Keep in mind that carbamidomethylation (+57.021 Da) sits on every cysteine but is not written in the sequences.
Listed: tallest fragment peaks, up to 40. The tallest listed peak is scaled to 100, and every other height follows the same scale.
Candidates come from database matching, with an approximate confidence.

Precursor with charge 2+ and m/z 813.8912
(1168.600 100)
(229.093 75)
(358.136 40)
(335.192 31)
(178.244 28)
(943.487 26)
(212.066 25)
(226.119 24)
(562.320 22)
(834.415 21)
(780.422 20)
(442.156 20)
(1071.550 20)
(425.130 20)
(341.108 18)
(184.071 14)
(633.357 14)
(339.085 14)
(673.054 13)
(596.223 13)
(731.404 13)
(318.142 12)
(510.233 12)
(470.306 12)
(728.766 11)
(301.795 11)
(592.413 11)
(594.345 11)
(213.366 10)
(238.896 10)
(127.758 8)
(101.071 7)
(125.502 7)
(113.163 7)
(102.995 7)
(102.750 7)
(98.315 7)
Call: NNETPQYFAQVTSK
Confidence: 99%
Mods: none; Monoisotopic mass: 1625.7686 Da; Error: -0.4 ppm
Marked peaks: y3 at 335.19 | y5 at 562.32 | y6 at 633.36 | y7 at 780.42 | y8 at 943.49 | y9 at 1071.55 | y10 at 1168.60 | b2 at 229.09 | b3 at 358.14 | b2-17 at 212.07 | b3-17 at 341.11 | b4-17 at 442.16 | internal PQ at 226.12 | internal QYFA at 510.23 | imm Q at 101.07

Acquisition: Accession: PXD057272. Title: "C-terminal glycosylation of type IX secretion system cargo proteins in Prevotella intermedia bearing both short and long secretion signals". The sample was obtained from Prevotella intermedia ATCC 25611 = DSM 20706. The digestion used trypsin. Run on Orbitrap Fusion Lumos.